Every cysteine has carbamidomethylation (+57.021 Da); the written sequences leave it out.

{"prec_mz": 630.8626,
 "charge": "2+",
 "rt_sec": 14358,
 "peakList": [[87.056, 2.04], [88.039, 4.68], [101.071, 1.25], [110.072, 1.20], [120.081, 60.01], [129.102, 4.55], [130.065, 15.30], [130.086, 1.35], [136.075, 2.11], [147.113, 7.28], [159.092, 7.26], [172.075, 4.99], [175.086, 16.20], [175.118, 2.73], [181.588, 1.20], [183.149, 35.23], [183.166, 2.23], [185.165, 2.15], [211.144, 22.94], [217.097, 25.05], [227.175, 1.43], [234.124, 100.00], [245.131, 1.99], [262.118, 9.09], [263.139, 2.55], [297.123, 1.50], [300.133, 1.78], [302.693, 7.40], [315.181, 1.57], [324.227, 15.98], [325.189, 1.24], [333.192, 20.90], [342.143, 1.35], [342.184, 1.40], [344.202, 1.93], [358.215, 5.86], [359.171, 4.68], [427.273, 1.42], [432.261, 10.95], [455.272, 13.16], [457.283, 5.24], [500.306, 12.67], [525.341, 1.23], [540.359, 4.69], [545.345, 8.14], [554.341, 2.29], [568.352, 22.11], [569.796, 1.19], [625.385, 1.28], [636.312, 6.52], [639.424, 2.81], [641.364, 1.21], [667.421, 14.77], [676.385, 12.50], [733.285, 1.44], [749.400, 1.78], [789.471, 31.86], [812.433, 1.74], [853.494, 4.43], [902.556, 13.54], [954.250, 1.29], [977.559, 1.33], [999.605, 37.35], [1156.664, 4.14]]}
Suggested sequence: NFPLLMLVWK - 99%
Mass error: +0.5 ppm
Backbone bonds with an ion: 8 of 9
Peak identities: 87.06 -> a1; 120.08 -> imm F; 129.10 -> y1-H2O; 130.09 -> y1-NH3; 147.11 -> y1; 159.09 -> imm W; 183.15 -> internal-PL-CO; 211.14 -> internal-PL; 227.18 -> internal-LL; 234.12 -> a2; 245.13 -> internal-LM; 262.12 -> b2; 315.18 -> y2-H2O; 324.23 -> internal-PLL; 333.19 -> y2; 342.14 -> b3-NH3; 344.20 -> internal-MLV; 358.22 -> internal-FPL; 359.17 -> b3; 432.26 -> y3; 457.28 -> internal-LMLV; 500.31 -> y8++; 545.35 -> y4; 568.35 -> internal-PLLML; 667.42 -> internal-PLLMLV; 676.39 -> y5; 789.47 -> y6; 812.43 -> b7-NH3; 902.56 -> y7; 999.61 -> y8

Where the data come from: Origin (species): Homo sapiens. Sample details: strain: OVISE; material: cultured cells; genotype: ARID1A mutant with tet-inducible wild-type ARID1A; treatment: doxycycline (ARID1A induction); dose: 1 µg/ml; time: 96 h; medium: RPMI 1640 with 10% fetal calf serum. Fragmented using HCD.